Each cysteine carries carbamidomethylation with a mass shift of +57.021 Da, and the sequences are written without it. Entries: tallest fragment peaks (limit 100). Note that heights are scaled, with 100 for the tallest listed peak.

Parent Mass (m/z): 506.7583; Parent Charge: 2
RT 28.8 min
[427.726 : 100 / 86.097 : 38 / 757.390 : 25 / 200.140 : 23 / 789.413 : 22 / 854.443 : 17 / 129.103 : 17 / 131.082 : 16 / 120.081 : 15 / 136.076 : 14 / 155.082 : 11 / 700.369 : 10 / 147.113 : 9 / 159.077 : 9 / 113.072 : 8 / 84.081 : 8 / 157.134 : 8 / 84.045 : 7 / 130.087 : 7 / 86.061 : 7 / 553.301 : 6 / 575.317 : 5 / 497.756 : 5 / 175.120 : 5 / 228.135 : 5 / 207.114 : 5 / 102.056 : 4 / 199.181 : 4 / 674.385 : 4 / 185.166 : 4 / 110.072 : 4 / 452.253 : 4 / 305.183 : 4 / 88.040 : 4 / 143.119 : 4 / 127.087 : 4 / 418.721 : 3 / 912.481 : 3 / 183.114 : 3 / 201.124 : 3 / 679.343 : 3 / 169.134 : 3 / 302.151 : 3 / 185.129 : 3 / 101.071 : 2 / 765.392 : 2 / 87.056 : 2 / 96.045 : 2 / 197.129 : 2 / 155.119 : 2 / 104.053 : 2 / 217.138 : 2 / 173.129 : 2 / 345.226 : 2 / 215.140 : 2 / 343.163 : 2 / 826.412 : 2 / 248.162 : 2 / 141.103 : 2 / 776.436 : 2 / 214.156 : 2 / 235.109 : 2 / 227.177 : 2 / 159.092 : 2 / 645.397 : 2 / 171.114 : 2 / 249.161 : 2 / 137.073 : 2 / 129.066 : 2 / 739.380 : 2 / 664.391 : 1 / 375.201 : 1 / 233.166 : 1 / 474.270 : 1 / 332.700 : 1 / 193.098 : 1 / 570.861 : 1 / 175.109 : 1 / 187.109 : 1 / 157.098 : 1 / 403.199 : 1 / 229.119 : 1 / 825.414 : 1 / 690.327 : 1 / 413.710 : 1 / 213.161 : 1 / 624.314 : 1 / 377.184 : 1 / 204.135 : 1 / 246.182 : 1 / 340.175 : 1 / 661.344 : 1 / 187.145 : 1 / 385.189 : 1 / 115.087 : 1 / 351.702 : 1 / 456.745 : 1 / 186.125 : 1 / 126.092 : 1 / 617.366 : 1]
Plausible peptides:
  GTPGFTFGTK, 99%
Formula: C47H69N11O14
Error: -0.5 ppm
Residues whose order the peaks leave open: G1-T2
Assignments: 147.11 is y1, 248.16 is y2, 305.18 is y3, 452.25 is y4, 553.30 is y5, 700.37 is y6, 757.39 is y7, 854.44 is y8, 427.73 is y8^2, 159.08 is b2, 129.10 is y1-18, 130.09 is y1-17, 739.38 is y7-18, 418.72 is y8-18^2, 690.33 is b7-18, 131.08 is a2, 228.14 is a3, 497.76 is precursor-18^2, 127.09 is int. PG-28, 155.08 is int. PG, 302.15 is int. PGF, 403.20 is int. TPGF, 84.08 is imm. K-17, 120.08 is imm. F

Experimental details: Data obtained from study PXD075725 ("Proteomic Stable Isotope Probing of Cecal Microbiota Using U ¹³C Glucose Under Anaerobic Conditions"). Experimental condition: organism: mouse cecal microbiota; treatment: 100% U-13C glucose labelling; medium: deoxygenated M9 medium with 0.3 g/L sodium thioglycolate; setting: anaerobic incubation. enzyme=trypsin. Tandem mass spectra were obtained on Orbitrap Fusion Lumos by means of HCD fragmentation.